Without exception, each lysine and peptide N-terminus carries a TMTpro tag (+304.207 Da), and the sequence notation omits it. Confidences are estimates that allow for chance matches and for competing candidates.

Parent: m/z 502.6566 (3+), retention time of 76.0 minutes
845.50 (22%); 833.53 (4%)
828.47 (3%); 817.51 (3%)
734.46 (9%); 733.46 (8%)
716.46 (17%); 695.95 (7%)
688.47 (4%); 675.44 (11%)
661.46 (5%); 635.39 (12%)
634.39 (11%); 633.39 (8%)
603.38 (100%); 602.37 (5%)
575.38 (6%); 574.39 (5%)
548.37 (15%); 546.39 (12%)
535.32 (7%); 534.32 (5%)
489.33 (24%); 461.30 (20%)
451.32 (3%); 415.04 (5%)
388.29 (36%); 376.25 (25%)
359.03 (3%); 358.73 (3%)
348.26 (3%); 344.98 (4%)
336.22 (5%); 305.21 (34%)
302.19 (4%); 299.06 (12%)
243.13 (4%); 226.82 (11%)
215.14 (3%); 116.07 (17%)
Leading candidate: ALNIELKP - 0.99
Formula: C57[13C]14H122N12[15N]4O18
Error: +0.4 ppm
Intensity explained: 63%
Bond coverage: 7 of 7
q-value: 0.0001
From protein: Alkylphosphonate ABC transporter (B9G79_14220, A0A1Z3NAY7)
Position in protein: 289-296
Annotated peaks:
b3 603.38
cleaved tag 305.21
b1 376.25
b2 489.33
b5 845.50
b4 716.46
y1 116.07
y2 548.37
internal LK 546.39
internal ELK 675.44
b7^2 695.95
a3 575.38
y3 661.46
internal IE 243.13
a4 688.47
internal IE-28 215.14
b5-17 828.47
a1 348.26
a5 817.51

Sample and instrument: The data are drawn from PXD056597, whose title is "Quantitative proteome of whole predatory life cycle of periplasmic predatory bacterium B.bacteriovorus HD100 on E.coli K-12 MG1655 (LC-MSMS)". Taxon: Bdellovibrio bacteriovorus HD100. The sample: strain: HD100 and K-12 MG1655; material: cell pellet; genotype: wild type; medium: Ca/HEPES buffer. The digest was prepared with trypsin. MS used: Orbitrap Fusion Lumos.